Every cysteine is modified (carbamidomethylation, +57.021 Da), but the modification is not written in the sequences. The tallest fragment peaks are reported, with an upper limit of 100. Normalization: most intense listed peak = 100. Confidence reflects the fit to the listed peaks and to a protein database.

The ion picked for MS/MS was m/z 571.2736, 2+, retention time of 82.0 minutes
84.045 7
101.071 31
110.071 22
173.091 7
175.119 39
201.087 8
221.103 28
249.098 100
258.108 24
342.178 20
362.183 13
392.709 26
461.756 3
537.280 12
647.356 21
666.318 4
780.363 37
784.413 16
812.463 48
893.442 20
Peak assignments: y1 +R 175.12, y4 +SQF 537.28, y5 +E 666.32, y6 +N 780.36, y7 +L 893.44, b2 +[Gln->pyro-Glu]-QH 249.10, b3 +L 362.18, a1 84.05, a2 221.10, imm(Q) 101.07, imm(H) 110.07
Call: [Gln->pyro-Glu]-QHLNESQFR
Conf.: 0.99
Elemental formula: C49H72N16O16 | Calculated monoisotopic mass: 1140.5312 Da | Cleavages seen: 5 of 8 | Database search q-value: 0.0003 | Neutral mass: 1140.533 Da

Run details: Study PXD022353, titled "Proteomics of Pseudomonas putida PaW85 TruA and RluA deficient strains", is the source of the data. This sample is of Pseudomonas putida KT2440 origin. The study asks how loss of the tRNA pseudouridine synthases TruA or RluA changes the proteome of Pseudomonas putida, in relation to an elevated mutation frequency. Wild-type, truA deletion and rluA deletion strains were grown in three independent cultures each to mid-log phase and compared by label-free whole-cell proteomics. Sample conditions: strain: PaW85 (KT2440 isogenic); material: whole cells; genotype: truA deletion; medium: M9 glucose + casamino acids; time: mid-log phase. The protein sample was treated with trypsin for digestion. What were the spectra measured on? LTQ Orbitrap XL.